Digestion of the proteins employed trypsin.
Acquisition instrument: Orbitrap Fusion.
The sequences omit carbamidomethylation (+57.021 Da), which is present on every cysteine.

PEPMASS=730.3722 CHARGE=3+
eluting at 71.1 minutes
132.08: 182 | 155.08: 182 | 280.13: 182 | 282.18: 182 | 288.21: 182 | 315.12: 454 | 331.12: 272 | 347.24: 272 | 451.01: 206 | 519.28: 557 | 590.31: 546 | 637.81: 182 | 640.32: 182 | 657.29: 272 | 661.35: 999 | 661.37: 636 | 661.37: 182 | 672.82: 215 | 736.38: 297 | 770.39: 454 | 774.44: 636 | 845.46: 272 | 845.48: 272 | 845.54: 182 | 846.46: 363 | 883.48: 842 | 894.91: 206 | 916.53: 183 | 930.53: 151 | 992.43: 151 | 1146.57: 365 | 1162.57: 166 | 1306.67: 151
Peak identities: 347.24 y(3)+, 519.28 y(5)+, 590.31 y(6)+, 657.29 b(6)+, 661.35 y(7)+, 770.39 b(7)+, 774.44 y(8)+, 845.48 y(9)+, 883.48 b(8)+, 916.53 y(10)+, 1306.67 y(13)+
Match: FGDLSHILFDQAALAAGDSLK, probability 90%
PTMs: none
Mass error: -9.9 ppm
Intensity explained: 49%
Backbone bonds with an ion: 10 of 20
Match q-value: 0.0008
Measured neutral mass: 2188.095 Da
Residues whose order the peaks leave open: F1-H6, F9-Q11, G17-D18, S19-K21